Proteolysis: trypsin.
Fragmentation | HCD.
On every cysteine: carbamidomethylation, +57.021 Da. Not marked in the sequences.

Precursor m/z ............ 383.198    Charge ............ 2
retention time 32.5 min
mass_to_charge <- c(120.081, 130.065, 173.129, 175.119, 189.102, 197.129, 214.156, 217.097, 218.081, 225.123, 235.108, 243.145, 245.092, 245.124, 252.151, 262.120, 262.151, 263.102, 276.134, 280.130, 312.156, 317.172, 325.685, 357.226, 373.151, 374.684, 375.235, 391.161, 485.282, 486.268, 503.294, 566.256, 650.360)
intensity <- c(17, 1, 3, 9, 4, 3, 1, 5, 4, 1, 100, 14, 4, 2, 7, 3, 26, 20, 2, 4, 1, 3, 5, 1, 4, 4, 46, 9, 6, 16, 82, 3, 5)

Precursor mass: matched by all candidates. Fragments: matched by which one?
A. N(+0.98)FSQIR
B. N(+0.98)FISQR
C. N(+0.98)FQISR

C - N(+0.98)FQISR. Series b and y, matched ions: 6 for A, 6 for B and 9 for C.

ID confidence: confident
Labelled peaks: imm(F) 120.081, y1 175.119, a2 235.108, y4-H2O++ 243.145, b2-H2O 245.092, y2-NH3 245.124, y4++ 252.151, y2 262.151, b2 263.102, internal-FQ 276.134, y5-NH3++ 317.172, y5++ 325.685, y3-H2O 357.226, b3-H2O 373.151, precursor-NH3++ 374.684, y3 375.235, b3 391.161, y4-H2O 485.282, y4-NH3 486.268, y4 503.294, y5 650.360